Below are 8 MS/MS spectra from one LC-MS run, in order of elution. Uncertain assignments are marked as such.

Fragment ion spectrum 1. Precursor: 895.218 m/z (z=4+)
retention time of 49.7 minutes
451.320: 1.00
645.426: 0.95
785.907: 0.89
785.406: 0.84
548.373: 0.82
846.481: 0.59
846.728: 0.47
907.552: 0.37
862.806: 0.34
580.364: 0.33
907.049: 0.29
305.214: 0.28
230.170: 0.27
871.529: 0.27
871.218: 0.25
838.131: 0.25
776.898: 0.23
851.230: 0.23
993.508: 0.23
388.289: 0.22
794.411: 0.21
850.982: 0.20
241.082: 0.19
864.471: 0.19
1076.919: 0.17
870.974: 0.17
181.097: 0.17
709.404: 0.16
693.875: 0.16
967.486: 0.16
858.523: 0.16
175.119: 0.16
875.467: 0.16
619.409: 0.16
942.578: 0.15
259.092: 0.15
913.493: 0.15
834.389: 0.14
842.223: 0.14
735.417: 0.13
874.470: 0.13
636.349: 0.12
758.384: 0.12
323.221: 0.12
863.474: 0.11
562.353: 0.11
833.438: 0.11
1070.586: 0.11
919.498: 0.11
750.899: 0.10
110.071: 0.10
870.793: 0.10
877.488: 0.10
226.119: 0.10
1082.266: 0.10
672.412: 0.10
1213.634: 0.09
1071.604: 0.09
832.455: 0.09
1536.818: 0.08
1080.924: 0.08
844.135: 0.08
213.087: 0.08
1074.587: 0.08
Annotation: y_1 +K(+304.21) (451.32) | y_2 +P (548.37) | y_3 +P (645.43) | y_3++ (323.22) | y_5 +PE (871.53) | y_10++ (858.52) | y_11++ +P (907.05) | b_4-H2O (672.41) | b_6-H3PO4 (874.47) | b_10-H3PO4++ (693.88) | b_11-H3PO4++ (750.90) | b_12-H3PO4++ (834.39) | int PPPAFK(+304.21) (942.58) | cleaved tag (305.21) | y_11++ isotope (907.55)
Top candidate: (+304.21)-RAASS(+79.97)DQLRDNS(+79.97)PPPAFK(+304.21)PEPPK(+304.21)
Confidence: 45%
Could also be: (+304.21)-RAAS(+79.97)SDQLRDNS(+79.97)PPPAFK(+304.21)PEPPK(+304.21) - 45%
Positional isomers that this scan does not fully resolve.
From protein: Tight junction protein 2 (TJP2, Q9UDY2)

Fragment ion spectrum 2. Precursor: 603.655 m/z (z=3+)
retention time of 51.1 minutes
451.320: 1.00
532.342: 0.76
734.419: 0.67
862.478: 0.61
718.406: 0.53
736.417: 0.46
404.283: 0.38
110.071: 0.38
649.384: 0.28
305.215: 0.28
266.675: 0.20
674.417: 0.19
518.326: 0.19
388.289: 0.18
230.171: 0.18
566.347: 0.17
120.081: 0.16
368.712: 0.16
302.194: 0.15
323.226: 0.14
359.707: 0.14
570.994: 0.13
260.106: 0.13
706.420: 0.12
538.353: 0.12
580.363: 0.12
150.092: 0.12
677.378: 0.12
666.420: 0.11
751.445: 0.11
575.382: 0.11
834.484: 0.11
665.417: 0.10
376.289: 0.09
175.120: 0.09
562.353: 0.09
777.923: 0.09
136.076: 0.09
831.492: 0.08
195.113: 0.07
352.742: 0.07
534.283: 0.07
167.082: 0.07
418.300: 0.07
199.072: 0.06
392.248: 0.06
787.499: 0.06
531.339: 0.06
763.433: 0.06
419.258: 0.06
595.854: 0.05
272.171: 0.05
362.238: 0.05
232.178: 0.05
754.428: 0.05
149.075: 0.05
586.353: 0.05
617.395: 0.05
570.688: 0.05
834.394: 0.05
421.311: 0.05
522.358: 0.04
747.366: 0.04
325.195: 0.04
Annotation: y_1 +K(+304.21) (451.32) | y_2 +E (580.36) | y_3 +S(+79.97) (747.37) | y_4 +S (834.39) | b_1 +(+304.21)-V (404.28) | b_2 +Q (532.34) | b_4 +AM (734.42) | b_5 +Q (862.48) | y_2-H2O (562.35) | y_3-H3PO4 (649.38) | y_3-H3PO4++ (325.20) | y_4-H3PO4 (736.42) | y_4-H3PO4++ (368.71) | b_3-NH3 (586.35) | a_1 (376.29) | a_3 (575.38) | a_4 (706.42) | a_5 (834.48) | precursor-H3PO4+++ (570.99) | int MQ (260.11) | cleaved tag (305.22)
Top candidate: (+304.21)-VQAMQISS(+79.97)EK(+304.21)
Confidence: 98%
Could also be: nothing close
Modified residues: a TMTpro tag on the N-terminus, phosphorylation on S8 and a TMTpro tag on K10 | Explained intensity: 54% | Bonds covered: 8 of 9 | From protein: Protein CDV3 homolog (CDV3, Q9UKY7)

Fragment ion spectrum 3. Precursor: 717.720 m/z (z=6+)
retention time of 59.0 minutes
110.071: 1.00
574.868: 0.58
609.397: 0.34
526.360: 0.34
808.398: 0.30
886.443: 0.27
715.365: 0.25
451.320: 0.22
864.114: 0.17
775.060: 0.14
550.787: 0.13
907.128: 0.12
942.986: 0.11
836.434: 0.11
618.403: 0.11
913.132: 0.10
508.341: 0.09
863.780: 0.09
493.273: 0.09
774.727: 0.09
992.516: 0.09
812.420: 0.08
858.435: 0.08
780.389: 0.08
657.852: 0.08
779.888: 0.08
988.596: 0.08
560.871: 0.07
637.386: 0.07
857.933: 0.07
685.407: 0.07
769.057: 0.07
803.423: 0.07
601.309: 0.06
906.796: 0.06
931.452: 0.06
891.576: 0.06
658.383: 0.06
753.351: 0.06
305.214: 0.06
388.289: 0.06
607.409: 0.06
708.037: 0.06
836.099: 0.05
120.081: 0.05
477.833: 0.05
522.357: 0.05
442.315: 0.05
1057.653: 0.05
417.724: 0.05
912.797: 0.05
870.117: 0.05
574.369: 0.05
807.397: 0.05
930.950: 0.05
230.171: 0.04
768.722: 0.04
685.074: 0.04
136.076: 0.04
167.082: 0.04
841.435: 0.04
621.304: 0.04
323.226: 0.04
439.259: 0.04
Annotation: y_1 +K(+304.21) (451.32) | y_2++ +K(+304.21) (442.32) | y_3++ +A (477.83) | y_4++ +P (526.36) | y_6++ +PS(+79.97) (658.38) | y_6+++ (439.26) | b_6++ (493.27) | b_7++ +D (550.79) | b_8++ +T (601.31) | b_9++ +L (657.85) | b_10++ +D (715.37) | b_11++ +E (779.89) | b_12++ +G (808.40) | b_13++ +V (857.93) | b_14++ +G (886.44) | b_15++ +L (942.99) | b_16++ +V (992.52) | b_19+++ +HSN (774.73) | b_20+++ +I (812.42) | b_21+++ +A (836.10) | b_23+++ +TE (912.80) | y_5-H3PO4++ (560.87) | y_6-H3PO4++ (609.40) | immonium H (110.07) | cleaved tag (305.21) | b_19+++ isotope (775.06) | b_11++ isotope (780.39) | b_21+++ isotope (836.43) | b_13++ isotope (858.44) | b_23+++ isotope (913.13)
Top candidate: (+304.21)-RPTPNDDTLDEGVGLVHSNIATEHIPS(+79.97)PAK(+304.21)K(+304.21)
Confidence: 95%
Could also be: nothing close
Modified residues: a TMTpro tag on the N-terminus, phosphorylation on S27, a TMTpro tag on K30 and a TMTpro tag on K31 | Explained intensity: 63% | Bonds covered: 20 of 30 | From protein: Hydroxymethylglutaryl-CoA synthase, cytoplasmic (HMGCS1, Q01581)

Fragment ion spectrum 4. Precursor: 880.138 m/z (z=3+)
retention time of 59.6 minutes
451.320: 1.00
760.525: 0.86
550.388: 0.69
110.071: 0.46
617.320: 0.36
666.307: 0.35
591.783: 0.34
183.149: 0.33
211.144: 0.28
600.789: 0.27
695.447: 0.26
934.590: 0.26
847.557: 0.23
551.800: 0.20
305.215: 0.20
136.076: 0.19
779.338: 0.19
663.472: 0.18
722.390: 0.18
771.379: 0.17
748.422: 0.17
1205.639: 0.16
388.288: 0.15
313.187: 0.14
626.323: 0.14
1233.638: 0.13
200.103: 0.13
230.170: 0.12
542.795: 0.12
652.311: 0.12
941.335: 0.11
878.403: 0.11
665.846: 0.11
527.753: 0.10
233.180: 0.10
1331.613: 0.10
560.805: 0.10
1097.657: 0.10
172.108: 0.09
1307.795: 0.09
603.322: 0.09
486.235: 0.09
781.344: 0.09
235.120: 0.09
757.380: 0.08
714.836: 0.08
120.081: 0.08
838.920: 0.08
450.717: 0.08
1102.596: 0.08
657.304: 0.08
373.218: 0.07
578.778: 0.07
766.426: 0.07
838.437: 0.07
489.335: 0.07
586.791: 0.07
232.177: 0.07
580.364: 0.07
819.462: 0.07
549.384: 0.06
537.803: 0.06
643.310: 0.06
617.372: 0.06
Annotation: y_1 +K(+304.21) (451.32) | y_2 +V (550.39) | y_3 +I (663.47) | y_4 +P (760.53) | y_5 +S (847.56) | y_6 +S (934.59) | y_7 +Y (1097.66) | y_9 +PL (1307.80) | b_5++ (450.72) | b_6++ +A (486.24) | b_8++ +TQ (600.79) | b_9 +M (1331.61) | b_9++ (666.31) | b_10++ +P (714.84) | b_11++ +L (771.38) | b_3-H3PO4 (617.37) | b_4-H3PO4++ (373.22) | b_7-H2O++ (527.75) | b_8-H3PO4 (1102.60) | b_8-H3PO4++ (551.80) | b_8-H2O++ (591.78) | b_9-H3PO4 (1233.64) | b_9-H3PO4++ (617.32) | b_9-H2O++ (657.30) | b_10-H3PO4++ (665.85) | b_11-H3PO4++ (722.39) | int PL-CO (183.15) | int PL (211.14) | immonium Y (136.08) | cleaved tag (305.22)
Top candidate: (+304.21)-RSS(+79.97)QGATQMPLYSSPIVK(+304.21)
Confidence: 55%
Could also be: (+304.21)-RS(+79.97)SQGATQMPLYSSPIVK(+304.21) - 40%
Positional isomers that this scan does not fully resolve.
From protein: Hormone-sensitive lipase (LIPE, Q05469)

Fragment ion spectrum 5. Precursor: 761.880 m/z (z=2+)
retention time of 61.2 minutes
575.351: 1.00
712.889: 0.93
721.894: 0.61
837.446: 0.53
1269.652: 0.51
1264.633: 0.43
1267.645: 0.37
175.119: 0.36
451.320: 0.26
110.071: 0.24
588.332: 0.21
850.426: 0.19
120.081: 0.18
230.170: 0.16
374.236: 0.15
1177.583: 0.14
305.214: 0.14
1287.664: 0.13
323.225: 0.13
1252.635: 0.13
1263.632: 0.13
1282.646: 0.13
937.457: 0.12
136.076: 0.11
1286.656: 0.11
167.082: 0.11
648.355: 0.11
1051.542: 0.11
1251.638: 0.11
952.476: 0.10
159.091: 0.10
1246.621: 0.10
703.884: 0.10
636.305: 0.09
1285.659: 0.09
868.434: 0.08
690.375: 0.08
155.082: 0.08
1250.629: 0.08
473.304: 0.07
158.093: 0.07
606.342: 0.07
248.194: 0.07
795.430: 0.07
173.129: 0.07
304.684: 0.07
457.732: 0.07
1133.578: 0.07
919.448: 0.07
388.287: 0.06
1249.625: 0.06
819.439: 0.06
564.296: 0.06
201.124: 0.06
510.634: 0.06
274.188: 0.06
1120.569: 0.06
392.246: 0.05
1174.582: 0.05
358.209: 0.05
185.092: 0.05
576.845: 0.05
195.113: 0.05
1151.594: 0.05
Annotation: y_1 +R (175.12) | y_2 +V (274.19) | y_5 +SLT (575.35) | y_6 +D (690.38) | y_7 +F (837.45) | y_8 +D (952.48) | y_9 +V (1051.54) | y_1-NH3 (158.09) | y_3-NH3 (358.21) | y_7-H2O (819.44) | b_2-H3PO4 (473.30) | b_3-H3PO4 (588.33) | b_5-H3PO4 (850.43) | b_6-H3PO4 (937.46) | b_8-H3PO4 (1151.59) | precursor-H3PO4++ (712.89) | int SL-CO (173.13) | int SL (201.12) | immonium F (120.08) | cleaved tag (305.21)
Top candidate: (+304.21)-S(+79.97)VDFDSLTVR
Confidence: 99%
Could also be: nothing close
Modified residues: a TMTpro tag on the N-terminus and phosphorylation on S1 | Explained intensity: 43% | Bonds covered: 7 of 9 | From protein: CD2-associated protein (CD2AP, Q9Y5K6)

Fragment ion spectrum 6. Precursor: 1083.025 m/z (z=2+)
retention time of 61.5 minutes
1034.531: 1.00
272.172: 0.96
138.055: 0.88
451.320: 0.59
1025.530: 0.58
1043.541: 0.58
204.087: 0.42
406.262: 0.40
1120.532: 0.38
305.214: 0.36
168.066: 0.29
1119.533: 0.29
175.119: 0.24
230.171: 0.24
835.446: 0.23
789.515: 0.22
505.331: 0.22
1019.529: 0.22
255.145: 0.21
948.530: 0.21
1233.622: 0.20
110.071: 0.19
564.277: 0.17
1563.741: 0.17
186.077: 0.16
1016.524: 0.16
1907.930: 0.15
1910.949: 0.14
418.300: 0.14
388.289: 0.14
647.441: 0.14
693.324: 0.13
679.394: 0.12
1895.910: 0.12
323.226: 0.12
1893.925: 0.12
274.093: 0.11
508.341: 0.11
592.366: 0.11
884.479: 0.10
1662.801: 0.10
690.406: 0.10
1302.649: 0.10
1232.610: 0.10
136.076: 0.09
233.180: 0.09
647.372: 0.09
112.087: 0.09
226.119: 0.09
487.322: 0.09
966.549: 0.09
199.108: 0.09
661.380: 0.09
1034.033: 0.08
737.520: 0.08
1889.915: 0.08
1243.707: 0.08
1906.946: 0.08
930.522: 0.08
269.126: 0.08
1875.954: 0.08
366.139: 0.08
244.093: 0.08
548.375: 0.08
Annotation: y_1 +R (175.12) | y_2 +P (272.17) | y_4 +YE (564.28) | y_5 +E (693.32) | y_9 (1119.53) | y_10 +L (1232.61) | b_1 +(+304.21)-T (406.26) | b_2 +V (505.33) | b_3 +S (592.37) | b_4 +S (679.39) | y_2-NH3 (255.15) | b_2-H2O (487.32) | b_4-H2O (661.38) | b_6-H3PO4 (835.45) | b_7-H3PO4 (948.53) | precursor-H3PO4++ (1034.03) | immonium R-NH3 (112.09) | immonium Y (136.08) | cleaved tag (305.21) | y_9 isotope (1120.53)
Top candidate: (+304.21)-TVSSS(+79.97)SLPSLEEYEPR
Confidence: 55%
Could also be: (+304.21)-TVSSSS(+79.97)LPSLEEYEPR - 40%
Positional isomers that this scan does not fully resolve.
From protein: Probable helicase with zinc finger domain (HELZ, P42694)

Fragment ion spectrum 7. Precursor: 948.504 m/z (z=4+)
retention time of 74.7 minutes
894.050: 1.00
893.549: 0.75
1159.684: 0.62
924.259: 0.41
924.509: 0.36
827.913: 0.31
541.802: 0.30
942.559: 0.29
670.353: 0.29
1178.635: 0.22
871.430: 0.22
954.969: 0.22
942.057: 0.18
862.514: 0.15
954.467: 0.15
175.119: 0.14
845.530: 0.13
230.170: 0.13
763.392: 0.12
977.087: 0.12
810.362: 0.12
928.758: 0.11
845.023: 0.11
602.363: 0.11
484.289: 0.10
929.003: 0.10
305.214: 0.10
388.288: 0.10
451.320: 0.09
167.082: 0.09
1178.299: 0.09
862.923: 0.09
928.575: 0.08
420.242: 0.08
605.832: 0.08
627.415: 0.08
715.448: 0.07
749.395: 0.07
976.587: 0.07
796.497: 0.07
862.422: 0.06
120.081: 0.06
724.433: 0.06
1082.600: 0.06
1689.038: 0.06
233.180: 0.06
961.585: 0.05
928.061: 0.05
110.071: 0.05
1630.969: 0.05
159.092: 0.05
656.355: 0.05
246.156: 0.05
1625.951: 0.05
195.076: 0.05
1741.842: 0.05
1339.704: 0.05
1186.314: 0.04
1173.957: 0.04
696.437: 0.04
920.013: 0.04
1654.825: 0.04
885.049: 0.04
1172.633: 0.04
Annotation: y_1 +R (175.12) | y_2 +A (246.16) | y_6 (602.36) | y_7 +I (715.45) | y_8 +F (862.51) | y_9 +V (961.59) | y_11 +PT (1159.68) | y_12++ +K(+304.21) (796.50) | y_13 +P (1689.04) | y_13++ (845.02) | y_14++ +P (893.55) | b_1 +(+304.21)-D (420.24) | b_3++ +K(+304.21)D (484.29) | b_4 +D (1082.60) | b_4++ (541.80) | b_5++ +Q (605.83) | b_6 +E (1339.70) | b_6++ (670.35) | b_7++ +W (763.39) | b_8 +E (1654.83) | b_8++ (827.91) | b_9 +S (1741.84) | b_9++ (871.43) | y_15-H3PO4++ (928.06) | y_16-H3PO4++ (976.59) | b_9-H2O++ (862.42) | b_9-NH3++ (862.92) | b_11-H3PO4++ (954.47) | int PPK(+304.21) (627.42) | immonium F (120.08) | immonium W (159.09) | cleaved tag (305.21) | y_13++ isotope (845.53) | y_14++ isotope (894.05) | b_11-H3PO4++ isotope (954.97) | y_16-H3PO4++ isotope (977.09)
Top candidate: (+304.21)-DK(+304.21)DDQEWESPS(+79.97)PPK(+304.21)PTVFISGVIAR
Confidence: 99%
Could also be: nothing close
Modified residues: a TMTpro tag on the N-terminus, a TMTpro tag on K2, phosphorylation on S11 and a TMTpro tag on K14 | Explained intensity: 66% | Bonds covered: 18 of 24 | From protein: Death-associated protein 1 (DAP, P51397)

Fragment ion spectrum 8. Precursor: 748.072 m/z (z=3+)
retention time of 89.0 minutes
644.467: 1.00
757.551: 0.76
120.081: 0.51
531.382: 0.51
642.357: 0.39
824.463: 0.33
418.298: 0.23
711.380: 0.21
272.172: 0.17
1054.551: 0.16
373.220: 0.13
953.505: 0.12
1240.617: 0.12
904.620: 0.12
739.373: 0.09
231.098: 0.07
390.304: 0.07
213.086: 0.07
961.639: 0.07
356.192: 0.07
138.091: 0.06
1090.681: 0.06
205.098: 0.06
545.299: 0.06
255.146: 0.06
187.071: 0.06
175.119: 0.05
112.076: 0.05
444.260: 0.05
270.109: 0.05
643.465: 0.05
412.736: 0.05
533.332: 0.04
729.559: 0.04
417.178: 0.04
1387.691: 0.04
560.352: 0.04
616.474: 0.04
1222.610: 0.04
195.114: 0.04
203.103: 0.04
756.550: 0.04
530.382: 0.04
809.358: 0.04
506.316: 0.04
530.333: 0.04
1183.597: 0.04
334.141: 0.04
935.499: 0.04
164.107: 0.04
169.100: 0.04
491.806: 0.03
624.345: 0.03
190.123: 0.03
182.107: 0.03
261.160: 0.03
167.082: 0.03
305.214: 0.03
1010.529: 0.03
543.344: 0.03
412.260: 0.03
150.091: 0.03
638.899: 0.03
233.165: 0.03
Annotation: y_1 +R (175.12) | y_2 +P (272.17) | y_3 +T (373.22) | y_4 +A (444.26) | y_5 +T (545.30) | y_6 +P (642.36) | y_7 +S(+79.97) (809.36) | b_1 +(+304.21)-I (418.30) | b_2 +L (531.38) | b_3 +L (644.47) | b_4 +L (757.55) | b_5 +F (904.62) | b_6 +G (961.64) | b_7 +E (1090.68) | y_2-NH3 (255.15) | y_3-NH3 (356.19) | y_6-H2O (624.35) | y_7-H3PO4 (711.38) | y_8-H3PO4 (824.46) | y_8-H3PO4++ (412.74) | y_9-H3PO4 (953.51) | y_10-H3PO4 (1054.55) | y_11-H3PO4 (1183.60) | y_12-H3PO4 (1240.62) | y_13-H3PO4 (1387.69) | a_1 (390.30) | a_3 (616.47) | a_4 (729.56) | int GE (187.07) | int ET-CO (203.10) | int FG (205.10) | int ET-H2O (213.09) | int ET (231.10) | int LF-CO (233.17) | int LF (261.16) | int FGE (334.14) | immonium F (120.08) | cleaved tag (305.21)
Top candidate: (+304.21)-ILLLFGETELS(+79.97)PTATPR
Confidence: 99%
Could also be: nothing close
Modified residues: a TMTpro tag on the N-terminus and phosphorylation on S11 | Explained intensity: 85% | Bonds covered: 14 of 16 | From protein: NFATC2-interacting protein (NFATC2IP, Q8NCF5)

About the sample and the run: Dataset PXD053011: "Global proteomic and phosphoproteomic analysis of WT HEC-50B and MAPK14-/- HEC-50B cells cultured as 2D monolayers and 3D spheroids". The sample comes from Homo sapiens. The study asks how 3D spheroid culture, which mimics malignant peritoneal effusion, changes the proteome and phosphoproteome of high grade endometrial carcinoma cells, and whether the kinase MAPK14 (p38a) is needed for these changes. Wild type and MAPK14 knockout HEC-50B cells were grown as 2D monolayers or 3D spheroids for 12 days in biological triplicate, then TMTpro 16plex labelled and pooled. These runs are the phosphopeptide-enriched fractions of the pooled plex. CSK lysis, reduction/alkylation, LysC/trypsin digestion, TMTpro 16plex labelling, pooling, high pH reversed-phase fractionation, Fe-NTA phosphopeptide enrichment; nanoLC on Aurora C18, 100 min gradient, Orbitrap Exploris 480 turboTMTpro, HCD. The sample: strain: HEC-50B; material: cells; time: 12 days culture; extract: phosphopeptides (Fe-NTA enrichment); mixed conditions: wild type and MAPK14 knockout, 2D monolayer and 3D spheroid; fraction: 2. Digest: trypsin. MS2 spectra: HCD, acquired on Orbitrap Exploris 480.